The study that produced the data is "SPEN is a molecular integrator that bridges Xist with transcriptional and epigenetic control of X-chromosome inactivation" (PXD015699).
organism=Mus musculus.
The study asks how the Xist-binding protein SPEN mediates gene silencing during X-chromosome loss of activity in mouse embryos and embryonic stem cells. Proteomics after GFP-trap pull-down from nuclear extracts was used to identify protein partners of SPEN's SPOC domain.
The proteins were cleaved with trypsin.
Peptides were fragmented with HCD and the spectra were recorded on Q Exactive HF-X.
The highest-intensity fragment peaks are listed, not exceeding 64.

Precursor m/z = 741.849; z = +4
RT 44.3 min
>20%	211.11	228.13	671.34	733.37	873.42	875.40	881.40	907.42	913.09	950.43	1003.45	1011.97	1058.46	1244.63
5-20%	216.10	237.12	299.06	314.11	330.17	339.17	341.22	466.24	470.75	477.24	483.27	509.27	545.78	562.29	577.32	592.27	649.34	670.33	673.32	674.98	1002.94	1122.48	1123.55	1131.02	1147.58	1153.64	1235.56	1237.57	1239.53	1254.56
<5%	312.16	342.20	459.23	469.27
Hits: {"VQIDTFKQNESGDYSEHLHSASCQIK": "fairly high"}
PTMs: none | Formula: C126H194N36O45S | Intensity explained: 48% | Bond coverage: 10 of 25 | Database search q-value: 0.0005 | Protein match: Transcription factor CP2-like protein 1 (Tfcp2l1, Q3UNW5) | Position in protein: 191-216 | Protein's organism: Mus musculus
Ions assigned: {"211.11": "b2-NH3", "228.13": "b2", "312.16": "IDT-H2O internal", "330.17": "IDT internal", "341.22": "b3", "562.29": "y10++", "649.34": "y6", "670.33": "y12++", "873.42": "y8", "875.40": "y23+++", "881.40": "y16++", "913.09": "y24+++", "1002.94": "y18++", "1003.45": "y18++ M+1", "1058.46": "y19-NH3++", "1131.02": "y20++", "1237.57": "b22++"}